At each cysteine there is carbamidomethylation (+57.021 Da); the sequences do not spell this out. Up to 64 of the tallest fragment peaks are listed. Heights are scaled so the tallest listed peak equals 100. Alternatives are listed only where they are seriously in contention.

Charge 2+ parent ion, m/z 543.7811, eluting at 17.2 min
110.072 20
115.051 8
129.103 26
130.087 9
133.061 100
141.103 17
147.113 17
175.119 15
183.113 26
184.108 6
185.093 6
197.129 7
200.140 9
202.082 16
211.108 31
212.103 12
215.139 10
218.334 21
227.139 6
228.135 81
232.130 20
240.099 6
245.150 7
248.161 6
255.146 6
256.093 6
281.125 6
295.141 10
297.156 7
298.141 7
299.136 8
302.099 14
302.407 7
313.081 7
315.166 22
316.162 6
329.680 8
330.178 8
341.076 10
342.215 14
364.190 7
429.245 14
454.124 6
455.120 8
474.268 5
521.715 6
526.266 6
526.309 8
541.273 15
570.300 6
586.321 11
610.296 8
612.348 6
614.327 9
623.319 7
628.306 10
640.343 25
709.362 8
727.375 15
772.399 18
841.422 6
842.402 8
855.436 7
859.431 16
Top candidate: INSPNSK(gg)VN, very high, 99%
Chemical formula: C44H75N15O17 | Monoisotopic mass: 1085.5465 Da | Precursor error: +1.0 ppm | Matched intensity: 49% | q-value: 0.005 | Organism: Homo sapiens | Precursor neutral mass: 1085.548 Da | Termini: one end was not made by the enzyme | Order taken from the database: I1-N2, P4-N5
What each peak is:
110.072 20 n/a
115.051 8 y1-H2O
129.103 26 n/a
130.087 9 n/a
133.061 100 y1
141.103 17 n/a
147.113 17 n/a
175.119 15 n/a
183.113 26 n/a
184.108 6 n/a
185.093 6 n/a
197.129 7 n/a
200.140 9 a2
202.082 16 n/a
211.108 31 b2-NH3
212.103 12 n/a
215.139 10 n/a
218.334 21 n/a
227.139 6 n/a
228.135 81 b2
232.130 20 y2
240.099 6 n/a
245.150 7 n/a
248.161 6 n/a
255.146 6 n/a
256.093 6 n/a
281.125 6 internal NSP-H2O
295.141 10 n/a
297.156 7 b3-H2O
298.141 7 b3-NH3
299.136 8 internal NSP
302.099 14 n/a
302.407 7 n/a
313.081 7 n/a
315.166 22 b3
316.162 6 n/a
329.680 8 n/a
330.178 8 n/a
341.076 10 n/a
342.215 14 n/a
364.190 7 n/a
429.245 14 internal SK(gg)V
454.124 6 n/a
455.120 8 n/a
474.268 5 y3
521.715 6 n/a
526.266 6 b5
526.309 8 n/a
541.273 15 internal PNSK(gg)
570.300 6 n/a
586.321 11 n/a
610.296 8 n/a
612.348 6 n/a
614.327 9 n/a
623.319 7 n/a
628.306 10 n/a
640.343 25 internal PNSK(gg)V
709.362 8 n/a
727.375 15 n/a
772.399 18 y6
841.422 6 y7-H2O
842.402 8 y7-NH3
855.436 7 b7
859.431 16 y7

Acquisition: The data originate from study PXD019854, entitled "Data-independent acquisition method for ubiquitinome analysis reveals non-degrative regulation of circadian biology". Source species: Homo sapiens. Sample details: strain: U2OS; material: cells; treatment: MG132 (proteasome inhibitor); dose: 10 µM; time: 4 h; medium: DMEM with 10% fetal bovine serum; extract: diGly (K-ε-GG) antibody enrichment; fraction: pool P1. Proteolysis: trypsin. Acquisition: HCD on Q Exactive.